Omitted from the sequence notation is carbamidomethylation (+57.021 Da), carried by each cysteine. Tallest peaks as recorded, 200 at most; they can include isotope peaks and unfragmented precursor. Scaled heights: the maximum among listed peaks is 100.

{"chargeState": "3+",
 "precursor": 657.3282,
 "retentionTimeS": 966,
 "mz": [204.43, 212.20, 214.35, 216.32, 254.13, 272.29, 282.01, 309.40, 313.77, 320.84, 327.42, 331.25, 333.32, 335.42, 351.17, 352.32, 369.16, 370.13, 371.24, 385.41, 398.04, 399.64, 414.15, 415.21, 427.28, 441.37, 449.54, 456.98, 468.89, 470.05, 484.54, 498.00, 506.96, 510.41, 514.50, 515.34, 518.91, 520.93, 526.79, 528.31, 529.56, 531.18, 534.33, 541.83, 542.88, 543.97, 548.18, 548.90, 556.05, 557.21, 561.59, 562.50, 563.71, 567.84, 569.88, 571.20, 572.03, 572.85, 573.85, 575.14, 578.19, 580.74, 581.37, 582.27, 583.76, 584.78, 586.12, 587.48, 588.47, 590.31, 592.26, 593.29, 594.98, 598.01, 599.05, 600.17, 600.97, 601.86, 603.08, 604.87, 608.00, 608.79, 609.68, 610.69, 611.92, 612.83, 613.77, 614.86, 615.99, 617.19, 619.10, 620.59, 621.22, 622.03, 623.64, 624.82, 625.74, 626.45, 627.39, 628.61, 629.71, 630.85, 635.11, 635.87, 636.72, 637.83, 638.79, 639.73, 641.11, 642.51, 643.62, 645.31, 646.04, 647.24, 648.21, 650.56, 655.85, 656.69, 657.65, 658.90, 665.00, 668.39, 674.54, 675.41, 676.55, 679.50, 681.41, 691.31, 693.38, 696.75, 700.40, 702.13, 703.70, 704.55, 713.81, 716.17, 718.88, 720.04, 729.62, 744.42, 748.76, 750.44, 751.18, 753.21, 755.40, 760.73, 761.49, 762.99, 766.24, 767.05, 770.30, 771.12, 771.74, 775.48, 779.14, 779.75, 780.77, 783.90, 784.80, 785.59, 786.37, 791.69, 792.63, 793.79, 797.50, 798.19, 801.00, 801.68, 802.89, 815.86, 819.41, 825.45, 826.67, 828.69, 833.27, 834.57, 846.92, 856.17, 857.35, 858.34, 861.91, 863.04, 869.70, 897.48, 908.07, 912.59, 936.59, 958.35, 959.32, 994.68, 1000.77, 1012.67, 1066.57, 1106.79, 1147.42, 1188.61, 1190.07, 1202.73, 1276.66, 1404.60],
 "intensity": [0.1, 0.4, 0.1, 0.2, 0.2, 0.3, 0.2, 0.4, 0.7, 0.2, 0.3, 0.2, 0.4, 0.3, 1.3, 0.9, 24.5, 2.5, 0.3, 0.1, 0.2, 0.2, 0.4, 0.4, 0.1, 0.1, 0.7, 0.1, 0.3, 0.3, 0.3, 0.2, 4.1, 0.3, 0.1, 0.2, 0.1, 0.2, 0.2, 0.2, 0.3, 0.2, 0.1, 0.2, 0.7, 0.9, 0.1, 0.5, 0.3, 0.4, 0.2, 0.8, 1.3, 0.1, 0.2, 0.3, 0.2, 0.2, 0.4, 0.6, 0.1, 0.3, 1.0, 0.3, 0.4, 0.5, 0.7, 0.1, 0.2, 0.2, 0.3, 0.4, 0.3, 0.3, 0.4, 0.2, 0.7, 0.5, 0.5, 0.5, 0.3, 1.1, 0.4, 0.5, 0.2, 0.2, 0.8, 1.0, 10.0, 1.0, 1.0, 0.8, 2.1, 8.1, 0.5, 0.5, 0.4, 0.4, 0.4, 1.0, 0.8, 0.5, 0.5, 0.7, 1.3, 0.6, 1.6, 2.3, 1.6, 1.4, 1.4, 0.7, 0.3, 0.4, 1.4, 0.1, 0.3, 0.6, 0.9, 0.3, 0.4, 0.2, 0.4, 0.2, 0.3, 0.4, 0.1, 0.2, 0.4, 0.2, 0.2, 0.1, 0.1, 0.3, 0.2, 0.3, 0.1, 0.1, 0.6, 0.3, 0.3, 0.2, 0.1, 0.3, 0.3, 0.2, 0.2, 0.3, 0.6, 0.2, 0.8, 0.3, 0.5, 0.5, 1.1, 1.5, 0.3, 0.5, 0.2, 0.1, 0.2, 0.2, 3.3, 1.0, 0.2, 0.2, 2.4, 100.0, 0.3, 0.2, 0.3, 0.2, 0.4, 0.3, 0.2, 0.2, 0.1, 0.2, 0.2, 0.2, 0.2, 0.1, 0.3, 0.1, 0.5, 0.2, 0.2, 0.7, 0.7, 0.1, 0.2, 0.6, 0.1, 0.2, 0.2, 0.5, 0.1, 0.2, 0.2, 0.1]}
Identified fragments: y3 +PPR = 369.16 | b5 = 639.73 | b8(2+) +EED = 506.96 | b15(2+) = 801.68 | b15-H2O(2+) = 792.63 | y3 iso1 = 370.13
Peptide: TRRPKEEDTSAGTGDPPR
Match probability: 90%
Could also be: -
Mods: none
Monoisotopic mass: 1968.9613 Da

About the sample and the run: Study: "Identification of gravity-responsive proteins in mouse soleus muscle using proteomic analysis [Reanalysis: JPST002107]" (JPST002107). The sample was obtained from Mus musculus. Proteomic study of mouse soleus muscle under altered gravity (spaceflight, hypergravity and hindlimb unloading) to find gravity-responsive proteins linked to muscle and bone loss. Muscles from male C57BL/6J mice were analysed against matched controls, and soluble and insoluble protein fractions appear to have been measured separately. Peptides were produced with trypsin as the protease. Recorded with CID fragmentation (instrument: LTQ Orbitrap Elite). Fragments were measured at unit resolution, so match them within 0.5 m/z.